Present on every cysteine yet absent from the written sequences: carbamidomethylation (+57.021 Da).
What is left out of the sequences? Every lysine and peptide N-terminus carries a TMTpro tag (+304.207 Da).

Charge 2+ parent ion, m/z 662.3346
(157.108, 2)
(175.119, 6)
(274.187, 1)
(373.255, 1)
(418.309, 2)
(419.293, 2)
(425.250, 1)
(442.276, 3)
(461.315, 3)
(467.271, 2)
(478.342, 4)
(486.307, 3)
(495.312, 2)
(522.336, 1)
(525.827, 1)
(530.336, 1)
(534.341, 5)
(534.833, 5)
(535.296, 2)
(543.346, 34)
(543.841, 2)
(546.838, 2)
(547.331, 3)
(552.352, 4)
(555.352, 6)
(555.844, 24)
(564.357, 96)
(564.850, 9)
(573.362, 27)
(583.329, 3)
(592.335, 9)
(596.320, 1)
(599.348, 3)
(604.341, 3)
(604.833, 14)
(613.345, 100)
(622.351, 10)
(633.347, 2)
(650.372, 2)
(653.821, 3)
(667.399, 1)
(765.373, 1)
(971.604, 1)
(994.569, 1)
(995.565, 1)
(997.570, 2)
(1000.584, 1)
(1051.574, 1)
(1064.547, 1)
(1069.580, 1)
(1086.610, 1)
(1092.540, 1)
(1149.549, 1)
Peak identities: y1+ +R 175.12, y2+ +V 274.19, y3+ +V 373.26, b1+ +R 461.32, b6+ 1149.55, y1-H2O+ 157.11, y4-H3PO4+ 442.28, y6-H3PO4+ 765.37, b2-H3PO4+ 530.34, b6-H3PO4+ 1051.57, precursor-H3PO4++ 613.35, precursor-NH3++ 653.82
What it could be:
1. RS(+79.97)RS(+79.97)VVR	very strong, 99%
Mods: phosphorylation on S2 and phosphorylation on S4
Elemental formula: C42[13C]7H93N17[15N]2O19P2
Calculated monoisotopic mass: 1322.6546 Da
Explained intensity: 29%
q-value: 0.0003
Protein: Protein SON (SON, P18583)
Organism: Homo sapiens

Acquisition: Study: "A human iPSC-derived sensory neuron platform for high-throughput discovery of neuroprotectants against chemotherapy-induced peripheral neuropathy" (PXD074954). The biological source of the sample is Homo sapiens. Experimental condition: run type: fraction series; extract: Fe-NTA phosphopeptide enrichment; fraction: 7. Proteins were subjected to digestion with trypsin. MS2 spectra: HCD, acquired on Orbitrap Ascend.